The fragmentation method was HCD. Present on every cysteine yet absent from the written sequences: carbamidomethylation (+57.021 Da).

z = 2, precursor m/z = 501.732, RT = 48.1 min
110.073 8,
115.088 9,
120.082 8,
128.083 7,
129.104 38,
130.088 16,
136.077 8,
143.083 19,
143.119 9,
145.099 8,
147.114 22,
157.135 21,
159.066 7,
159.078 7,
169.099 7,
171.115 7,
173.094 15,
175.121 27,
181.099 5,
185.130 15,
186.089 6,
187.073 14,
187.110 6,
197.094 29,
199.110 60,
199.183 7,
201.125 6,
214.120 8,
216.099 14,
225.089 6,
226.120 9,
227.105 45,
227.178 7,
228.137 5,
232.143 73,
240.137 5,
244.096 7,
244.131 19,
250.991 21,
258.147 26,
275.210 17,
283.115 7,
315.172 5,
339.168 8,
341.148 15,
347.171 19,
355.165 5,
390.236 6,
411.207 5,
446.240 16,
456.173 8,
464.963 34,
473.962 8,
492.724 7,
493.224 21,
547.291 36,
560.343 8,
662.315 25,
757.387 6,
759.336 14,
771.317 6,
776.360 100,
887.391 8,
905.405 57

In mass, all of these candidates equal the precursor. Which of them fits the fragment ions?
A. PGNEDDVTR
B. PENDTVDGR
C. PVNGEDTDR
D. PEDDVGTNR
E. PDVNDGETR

(B)

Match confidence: confident
Ion assignments: 175.121: y1, 232.143: y2, 347.171: y3, 446.240: y4, 547.291: y5, 662.315: y6, 776.360: y7, 905.405: y8, 227.105: b2, 341.148: b3, 456.173: b4, 771.317: b7, 759.336: y7-NH3, 887.391: y8-H2O, 199.110: a2, 492.724: prec-H2O++, 493.224: prec-NH3++, 201.125: internal-TV, 216.099: internal-EN-CO, 244.096: internal-EN